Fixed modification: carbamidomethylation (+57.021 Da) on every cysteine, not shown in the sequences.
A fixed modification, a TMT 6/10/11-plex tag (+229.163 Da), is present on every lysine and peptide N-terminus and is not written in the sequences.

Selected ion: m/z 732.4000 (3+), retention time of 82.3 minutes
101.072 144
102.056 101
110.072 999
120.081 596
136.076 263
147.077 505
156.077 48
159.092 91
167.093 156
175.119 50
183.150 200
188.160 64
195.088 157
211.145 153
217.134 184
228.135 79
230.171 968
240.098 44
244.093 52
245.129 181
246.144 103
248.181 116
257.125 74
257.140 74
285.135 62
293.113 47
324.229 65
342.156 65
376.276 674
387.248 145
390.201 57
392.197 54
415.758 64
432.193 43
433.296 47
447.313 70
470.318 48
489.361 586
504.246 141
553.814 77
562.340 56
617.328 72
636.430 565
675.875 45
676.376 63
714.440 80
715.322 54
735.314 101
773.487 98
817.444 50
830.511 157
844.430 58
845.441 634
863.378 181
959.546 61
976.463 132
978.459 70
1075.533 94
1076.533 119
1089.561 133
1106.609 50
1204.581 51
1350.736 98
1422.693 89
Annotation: 376.276 [y1] | 489.361 [y2] | 636.430 [y3] | 773.487 [y4] | 387.248 [y4++] | 830.511 [y5] | 415.758 [y5++] | 959.546 [y6] | 553.814 [y7++] | 1350.736 [y9] | 675.875 [y9++] | 390.201 [b1] | 504.246 [b2] | 617.328 [b3] | 845.441 [b5] | 1089.561 [b7] | 1422.693 [b10] | 715.322 [b4-NH3] | 817.444 [a5] | 167.093 [int GH-CO] | 183.150 [int IP-CO] | 195.088 [int GH] | 211.145 [int IP] | 217.134 [int PF-CO] | 228.135 [int NL] | 245.129 [int PF] | 257.140 [int HF-CO] | 285.135 [int HF] | 342.156 [int GHF] | 392.197 [int PFF] | 102.056 [immonium E] | 110.072 [immonium H] | 120.081 [immonium F] | 230.171 [intact tag] | 676.376 [y9++ isotope]
Rank 1: CNLDIPFFEGHFLK
Est. probability: 0.99
Competing matches: none in contention
Modifications: only the fixed ones
Chemical formula: C98[13C]8H157N21[15N]2O25S
Protein match: FHF complex subunit HOOK interacting protein 2 (FHIP2A, I3JV87)
Measured neutral mass: 2194.178 Da

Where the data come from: The sample under study is from Oreochromis niloticus niloticus. Conditions of this sample: fraction: 5. Digestion was done with trypsin. The peptide ions were fragmented by HCD; the mass spectrometer was Q Exactive.